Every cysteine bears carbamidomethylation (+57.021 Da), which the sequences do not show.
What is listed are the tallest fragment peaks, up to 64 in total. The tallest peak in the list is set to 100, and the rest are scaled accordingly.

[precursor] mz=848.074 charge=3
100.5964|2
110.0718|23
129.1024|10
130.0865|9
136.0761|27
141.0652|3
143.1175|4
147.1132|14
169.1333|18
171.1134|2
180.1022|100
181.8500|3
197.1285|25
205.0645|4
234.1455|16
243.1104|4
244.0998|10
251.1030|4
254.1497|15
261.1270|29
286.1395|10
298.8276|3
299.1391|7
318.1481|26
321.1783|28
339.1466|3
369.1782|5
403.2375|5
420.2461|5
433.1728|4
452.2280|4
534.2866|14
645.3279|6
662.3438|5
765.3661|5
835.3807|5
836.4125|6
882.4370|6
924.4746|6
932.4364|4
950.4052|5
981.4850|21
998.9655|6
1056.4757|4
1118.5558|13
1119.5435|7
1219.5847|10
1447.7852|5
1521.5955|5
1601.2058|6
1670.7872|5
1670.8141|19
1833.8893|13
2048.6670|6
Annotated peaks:
* 110.07 = immonium H
* 129.10 = y(1)-H2O
* 130.09 = y(1)-NH3
* 136.08 = immonium Y
* 143.12 = int(GL-CO)
* 147.11 = y(1)
* 171.11 = int(GL)
* 197.13 = b(2)-CH4SO
* 205.06 = int(M[+15.9949]G)
* 234.15 = y(2)
* 243.11 = int(QN)
* 251.10 = int(YS)
* 254.15 = b(3)-CH4SO
* 261.13 = b(2)
* 286.14 = int(GLD)
* 318.15 = b(3)
* 321.18 = y(3)
* 420.25 = y(4)
* 433.17 = int(M[+15.9949]GLD)
* 534.29 = y(5)
* 645.33 = y(6)-NH3
* 662.34 = y(6)
* 924.47 = y(8)
* 981.49 = y(9)
* 998.97 = y(18)++
* 1056.48 = y(19)++
* 1118.56 = y(10)
* 1219.58 = y(11)
* 1670.81 = y(16)
* 1833.89 = y(17)
Best hit: LM[+15.9949]GLDYYSGGHLTHGYVQNVSSK, 0.99
Elemental formula: C112H168N30O36S; Calculated mass: 2541.1958 Da; Share of listed intensity explained: 62%; Cleavages seen: 16 of 22; Protein match: Serine hydroxymethyltransferase (glyA, S6A353); Residues: 177-199; Order taken from the database: L1-M2, S8-L12, Y16-V17

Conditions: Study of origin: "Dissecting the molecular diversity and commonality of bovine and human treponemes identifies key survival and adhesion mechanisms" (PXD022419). The sample: organism: Treponema pedis; material: cell pellet. The sample was digested using trypsin. Mass spectrometer: Q Exactive.